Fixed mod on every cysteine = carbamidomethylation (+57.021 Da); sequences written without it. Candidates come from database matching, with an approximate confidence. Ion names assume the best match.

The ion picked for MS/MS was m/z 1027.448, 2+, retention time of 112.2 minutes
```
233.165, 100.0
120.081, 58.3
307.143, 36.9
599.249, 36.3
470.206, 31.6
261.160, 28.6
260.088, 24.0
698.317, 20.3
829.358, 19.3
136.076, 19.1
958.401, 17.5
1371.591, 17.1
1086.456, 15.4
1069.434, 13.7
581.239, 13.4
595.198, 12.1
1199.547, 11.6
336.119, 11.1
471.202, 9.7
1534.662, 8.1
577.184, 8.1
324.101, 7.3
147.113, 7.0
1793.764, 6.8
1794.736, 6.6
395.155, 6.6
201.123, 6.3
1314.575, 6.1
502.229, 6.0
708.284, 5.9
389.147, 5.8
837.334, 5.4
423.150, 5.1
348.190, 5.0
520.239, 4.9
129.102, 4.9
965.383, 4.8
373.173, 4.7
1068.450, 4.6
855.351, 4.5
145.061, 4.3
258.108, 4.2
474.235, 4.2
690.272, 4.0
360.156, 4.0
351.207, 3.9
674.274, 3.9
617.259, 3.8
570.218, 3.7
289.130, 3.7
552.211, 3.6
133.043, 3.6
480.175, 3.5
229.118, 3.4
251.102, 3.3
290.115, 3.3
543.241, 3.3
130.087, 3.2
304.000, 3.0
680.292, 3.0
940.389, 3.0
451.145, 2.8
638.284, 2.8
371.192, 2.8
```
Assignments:
- imm. F, 120.08
- y1-H2O, 129.10
- y1-NH3, 130.09
- imm. C(cam), 133.04
- imm. Y, 136.08
- SG internal, 145.06
- y1, 147.11
- IS internal, 201.12
- DI internal, 229.12
- a2, 233.17
- QE internal, 258.11
- SGD internal, 260.09
- b2, 261.16
- y2-H2O, 289.13
- y2-NH3, 290.12
- y2, 307.14
- YC internal, 324.10
- GDY internal, 336.12
- b3, 348.19
- EMV internal, 360.16
- IQE internal, 371.19
- ISGD internal, 373.17
- QEM internal, 389.15
- SGDY internal, 423.15
- DYGD internal, 451.15
- y3, 470.21
- b5-H2O, 502.23
- b5, 520.24
- VEYC internal, 552.21
- y4-H2O, 581.24
- y4, 599.25
- y5, 698.32
- y6, 829.36
- b8-H2O, 837.33
- b8, 855.35
- y7-H2O, 940.39
- y7, 958.40
- y8-H2O, 1068.45
- y8-NH3, 1069.43
- y8, 1086.46
- y9, 1199.55
- y10, 1314.58
- y11, 1371.59
- y12, 1534.66
Sequence: FISGDYGDIQEMVEYCK
Certainty: secure
Could also be: none
Mods: only the fixed ones; Formula: C90H132N20O31S2; Observed mass: 2052.881 Da

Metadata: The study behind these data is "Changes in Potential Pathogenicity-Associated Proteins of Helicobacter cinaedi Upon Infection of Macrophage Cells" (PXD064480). Source species: Helicobacter cinaedi CCUG 18818 = ATCC BAA-847. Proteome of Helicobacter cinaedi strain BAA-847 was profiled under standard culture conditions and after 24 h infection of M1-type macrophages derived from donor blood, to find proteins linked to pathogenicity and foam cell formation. Sample conditions: strain: ATCC BAA-847. Protein cleavage by trypsin. Instrument = Q Exactive HF.